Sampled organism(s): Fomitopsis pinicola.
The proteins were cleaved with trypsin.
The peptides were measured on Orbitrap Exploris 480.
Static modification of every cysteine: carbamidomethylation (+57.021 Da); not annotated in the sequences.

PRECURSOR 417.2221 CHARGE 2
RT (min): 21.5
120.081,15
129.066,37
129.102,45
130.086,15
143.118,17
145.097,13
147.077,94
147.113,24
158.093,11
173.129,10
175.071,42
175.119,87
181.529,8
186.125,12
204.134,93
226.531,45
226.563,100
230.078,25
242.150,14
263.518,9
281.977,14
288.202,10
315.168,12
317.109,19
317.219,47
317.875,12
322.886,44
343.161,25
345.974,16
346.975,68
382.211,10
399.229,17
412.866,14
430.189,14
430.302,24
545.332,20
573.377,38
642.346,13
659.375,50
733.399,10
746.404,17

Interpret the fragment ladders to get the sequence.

For precursor m/z 417.2221 and charge 2+: neutral mass 832.430 Da.

y ions in order from the C-terminus, measured from water plus a proton (19.018):
y1 147.113: +128.095 = K
y2 204.134: +57.021 = G
y3 317.219: +113.085 = L/I
y4 430.302: +113.083 = L/I
y5 545.332: +115.030 = D
y6 659.375: +114.043 = N
y7 746.404: +87.029 = S
Subtract the last y ion from the whole peptide (MH+): 87.03 = S

For the matched peptide, SSNDLLGK, the calculated mass is 832.429 Da. The ladders do not distinguish L from I.

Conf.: 99%
Ions assigned:
* 147.077 = a2+
* 204.134 = y2+
* 659.375 = y6+
* 317.219 = y3+
* 129.102 = y1-H2O+
* 175.071 = b2+
* 343.161 = int. NDL
* 147.113 = y1+
* 430.302 = y4+
* 545.332 = y5+
* 317.109 = int. SND
* 746.404 = y7+
* 130.086 = y1-NH3+
* 642.346 = y6-NH3+
* 186.125 = y2-H2O+